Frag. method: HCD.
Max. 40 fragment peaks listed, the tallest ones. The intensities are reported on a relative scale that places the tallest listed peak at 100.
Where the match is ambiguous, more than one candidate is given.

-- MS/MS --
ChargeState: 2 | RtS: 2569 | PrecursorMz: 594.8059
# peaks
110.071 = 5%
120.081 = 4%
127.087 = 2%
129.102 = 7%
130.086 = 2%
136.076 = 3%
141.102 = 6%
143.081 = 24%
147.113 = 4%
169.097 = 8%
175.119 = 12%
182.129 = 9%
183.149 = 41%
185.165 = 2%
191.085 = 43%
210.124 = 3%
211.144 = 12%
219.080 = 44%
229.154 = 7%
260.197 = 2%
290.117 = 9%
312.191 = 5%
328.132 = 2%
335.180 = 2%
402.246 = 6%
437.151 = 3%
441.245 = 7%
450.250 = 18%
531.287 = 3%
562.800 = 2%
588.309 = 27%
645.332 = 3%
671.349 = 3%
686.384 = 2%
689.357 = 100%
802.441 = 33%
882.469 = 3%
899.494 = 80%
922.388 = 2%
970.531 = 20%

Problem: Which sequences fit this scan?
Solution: SMAPITGENIR
How sure: confident

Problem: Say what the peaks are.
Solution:
- y1, 175.119
- y3, 402.246
- y4, 531.287
- y5, 588.309
- y6, 689.357
- y7, 802.441
- y8, 899.494
- y8++, 450.250
- y9, 970.531
- b2, 219.080
- b3, 290.117
- y6-H2O, 671.349
- y8-NH3, 882.469
- y8-H2O++, 441.245
- a2, 191.085
- int(AP-CO), 141.102
- int(AP), 169.097
- int(PI-CO), 183.149
- int(PI), 211.144
- int(PIT), 312.191

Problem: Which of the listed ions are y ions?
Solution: y1, y3, y4, y5, y6, y7, y8 and y9.

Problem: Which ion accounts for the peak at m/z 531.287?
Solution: The annotation at m/z 531.287 is y4, which stands for the last 4 residues (ENIR), charge 1+.

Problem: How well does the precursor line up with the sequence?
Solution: The m/z should be 594.8057 in theory, so the error is +0.3 ppm.